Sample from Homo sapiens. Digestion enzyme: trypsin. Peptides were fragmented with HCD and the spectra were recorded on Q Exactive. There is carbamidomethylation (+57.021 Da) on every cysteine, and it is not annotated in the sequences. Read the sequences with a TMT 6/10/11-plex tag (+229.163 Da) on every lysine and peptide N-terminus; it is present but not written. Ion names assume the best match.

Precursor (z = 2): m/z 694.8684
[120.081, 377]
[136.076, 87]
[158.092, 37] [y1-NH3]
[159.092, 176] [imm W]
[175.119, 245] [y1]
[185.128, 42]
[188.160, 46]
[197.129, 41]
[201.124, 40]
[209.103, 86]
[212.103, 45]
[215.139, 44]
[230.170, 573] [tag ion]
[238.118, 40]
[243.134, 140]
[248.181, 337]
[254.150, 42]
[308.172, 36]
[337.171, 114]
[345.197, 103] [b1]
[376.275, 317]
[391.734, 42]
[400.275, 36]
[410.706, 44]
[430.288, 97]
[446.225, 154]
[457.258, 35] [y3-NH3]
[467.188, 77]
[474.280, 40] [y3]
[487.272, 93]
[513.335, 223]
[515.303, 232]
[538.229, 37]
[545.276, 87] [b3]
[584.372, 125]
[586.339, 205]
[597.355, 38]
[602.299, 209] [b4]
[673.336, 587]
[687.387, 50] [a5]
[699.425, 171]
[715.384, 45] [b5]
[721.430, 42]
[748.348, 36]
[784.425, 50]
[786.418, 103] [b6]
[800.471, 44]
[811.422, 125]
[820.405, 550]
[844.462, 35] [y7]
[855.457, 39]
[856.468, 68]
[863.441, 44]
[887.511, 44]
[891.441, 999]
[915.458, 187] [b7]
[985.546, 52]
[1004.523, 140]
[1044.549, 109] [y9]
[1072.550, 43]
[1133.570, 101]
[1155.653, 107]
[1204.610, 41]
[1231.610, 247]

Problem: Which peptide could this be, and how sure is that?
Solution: DAEGIAEWLR (90%)

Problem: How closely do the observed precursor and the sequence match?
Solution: Error -5.5 ppm vs. calculated m/z 694.8722.

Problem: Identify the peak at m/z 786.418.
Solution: m/z 786.418 represents b6, namely the first 6 residues (DAEGIA), charge 1+.

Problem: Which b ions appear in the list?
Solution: b1, b3, b4, b5, b6 and b7.

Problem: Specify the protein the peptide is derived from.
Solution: Protein disulfide-isomerase A2 (PDIA2, Q13087), residues 139 to 148.